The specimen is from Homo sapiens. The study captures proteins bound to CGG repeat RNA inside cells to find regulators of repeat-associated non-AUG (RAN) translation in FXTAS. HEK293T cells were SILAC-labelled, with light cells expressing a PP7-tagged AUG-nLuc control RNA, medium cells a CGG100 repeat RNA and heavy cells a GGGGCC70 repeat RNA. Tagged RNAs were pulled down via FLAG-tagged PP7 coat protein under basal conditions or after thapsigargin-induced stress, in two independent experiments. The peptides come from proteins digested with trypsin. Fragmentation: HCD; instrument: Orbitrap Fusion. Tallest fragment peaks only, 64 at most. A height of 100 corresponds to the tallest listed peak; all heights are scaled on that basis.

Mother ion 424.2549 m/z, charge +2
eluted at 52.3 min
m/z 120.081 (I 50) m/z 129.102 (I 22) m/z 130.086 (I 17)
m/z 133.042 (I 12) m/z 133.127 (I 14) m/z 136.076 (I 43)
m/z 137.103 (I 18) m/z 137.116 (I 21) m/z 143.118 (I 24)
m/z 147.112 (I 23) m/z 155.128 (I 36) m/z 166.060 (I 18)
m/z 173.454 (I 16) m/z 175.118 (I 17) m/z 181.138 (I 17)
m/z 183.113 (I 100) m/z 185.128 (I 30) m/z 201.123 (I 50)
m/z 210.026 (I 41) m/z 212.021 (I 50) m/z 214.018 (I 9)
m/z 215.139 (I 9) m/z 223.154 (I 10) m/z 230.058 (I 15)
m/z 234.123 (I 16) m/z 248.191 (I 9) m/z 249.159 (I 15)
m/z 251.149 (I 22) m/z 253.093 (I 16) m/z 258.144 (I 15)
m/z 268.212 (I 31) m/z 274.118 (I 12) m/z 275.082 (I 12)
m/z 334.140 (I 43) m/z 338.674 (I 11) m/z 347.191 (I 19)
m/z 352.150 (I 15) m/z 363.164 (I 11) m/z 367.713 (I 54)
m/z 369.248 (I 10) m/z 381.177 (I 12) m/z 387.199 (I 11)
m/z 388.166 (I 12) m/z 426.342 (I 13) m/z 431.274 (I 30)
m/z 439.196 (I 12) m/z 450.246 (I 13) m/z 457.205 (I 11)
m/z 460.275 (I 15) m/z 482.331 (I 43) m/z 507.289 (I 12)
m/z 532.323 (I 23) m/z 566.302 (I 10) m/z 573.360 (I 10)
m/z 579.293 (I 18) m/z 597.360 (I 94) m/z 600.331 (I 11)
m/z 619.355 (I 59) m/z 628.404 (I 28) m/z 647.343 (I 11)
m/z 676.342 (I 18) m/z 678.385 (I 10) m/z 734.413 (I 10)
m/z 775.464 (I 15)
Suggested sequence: IHDLALR[Label:13C(6)15N(4)]
Confidence in the match: confident
Alternatives: none found
PTMs: a heavy SILAC label on R7
Elemental formula: C31[13C]6H64N8[15N]4O10
Intensity explained: 19%
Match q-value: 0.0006
Taxon: Homo sapiens
Precursor neutral mass: 846.495 Da
Order not shown by the fragments: A5-L6
Annotation:
185.128	y1+
369.248	y3+
482.331	y4+
597.360	y5+
734.413	y6+
367.713	y6++
251.149	b2+
223.154	a2+